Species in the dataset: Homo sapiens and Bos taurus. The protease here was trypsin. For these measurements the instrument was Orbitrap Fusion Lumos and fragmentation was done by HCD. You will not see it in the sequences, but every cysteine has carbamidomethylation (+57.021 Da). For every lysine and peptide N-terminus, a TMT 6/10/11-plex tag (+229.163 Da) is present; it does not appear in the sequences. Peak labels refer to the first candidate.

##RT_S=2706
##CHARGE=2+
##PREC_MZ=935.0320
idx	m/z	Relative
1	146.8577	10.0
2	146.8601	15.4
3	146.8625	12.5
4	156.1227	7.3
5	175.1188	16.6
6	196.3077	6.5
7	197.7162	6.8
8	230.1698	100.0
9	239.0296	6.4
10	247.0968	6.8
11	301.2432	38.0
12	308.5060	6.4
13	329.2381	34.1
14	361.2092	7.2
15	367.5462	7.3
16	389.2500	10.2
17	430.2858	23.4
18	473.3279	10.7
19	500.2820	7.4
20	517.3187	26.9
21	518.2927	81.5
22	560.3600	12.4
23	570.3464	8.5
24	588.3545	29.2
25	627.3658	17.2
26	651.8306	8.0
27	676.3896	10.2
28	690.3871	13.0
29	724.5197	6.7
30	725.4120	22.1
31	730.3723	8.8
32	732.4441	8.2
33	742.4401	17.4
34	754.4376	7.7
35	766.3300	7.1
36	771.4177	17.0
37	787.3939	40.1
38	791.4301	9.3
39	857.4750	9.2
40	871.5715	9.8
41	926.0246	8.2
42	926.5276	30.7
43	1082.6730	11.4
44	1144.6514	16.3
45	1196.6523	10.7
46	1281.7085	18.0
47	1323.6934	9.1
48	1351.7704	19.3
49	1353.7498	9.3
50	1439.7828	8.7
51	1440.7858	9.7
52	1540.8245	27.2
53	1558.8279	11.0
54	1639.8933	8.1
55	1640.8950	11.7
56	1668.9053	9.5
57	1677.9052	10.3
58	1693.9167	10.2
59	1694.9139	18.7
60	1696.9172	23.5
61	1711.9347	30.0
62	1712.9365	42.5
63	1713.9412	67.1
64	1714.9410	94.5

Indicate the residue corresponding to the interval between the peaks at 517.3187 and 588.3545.
Subtraction gives 71.0358, which matches the residue mass of alanine (A) (71.0371).

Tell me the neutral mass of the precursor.
The expression (m/z − 1.00728) × 2 evaluates to 1868.049 Da.

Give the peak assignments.
230.1698 -> cleaved tag, 518.2927 -> y4, 787.3939 -> y7, 301.2432 -> a1, 329.2381 -> b1, 926.5276 -> p-17^2, 588.3545 -> b4, 1540.8245 -> y12, 517.3187 -> b3, 430.2858 -> b2, 725.4120 -> b5, 1351.7704 -> b9, 1281.7085 -> y9, 627.3658 -> internal-KGPD, 175.1188 -> y1, 1144.6514 -> y8, 560.3600 -> a4, 1082.6730 -> b6, 1677.9052 -> b12-17, 389.2500 -> y3, 676.3896 -> b9^2, 1440.7858 -> y11+i, 791.4301 -> b11^2, 730.3723 -> y6, 1439.7828 -> y11, 570.3464 -> b7^2, 926.0246 -> p-18^2, 500.2820 -> y4-18

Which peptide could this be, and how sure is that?
VTSAHKGPDETLR
Assignment confidence: firm
Not ruled out: nothing close

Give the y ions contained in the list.
y1, y3, y4, y6, y7, y8, y9, y11 and y12.

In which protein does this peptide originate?
Bifunctional phosphoribosylaminoimidazole carboxylase/phosphoribosylaminoimidazole succinocarboxamide synthetase (PAICS, P22234, Homo sapiens), residues 299 to 311; number of other genes with the same peptide: 1.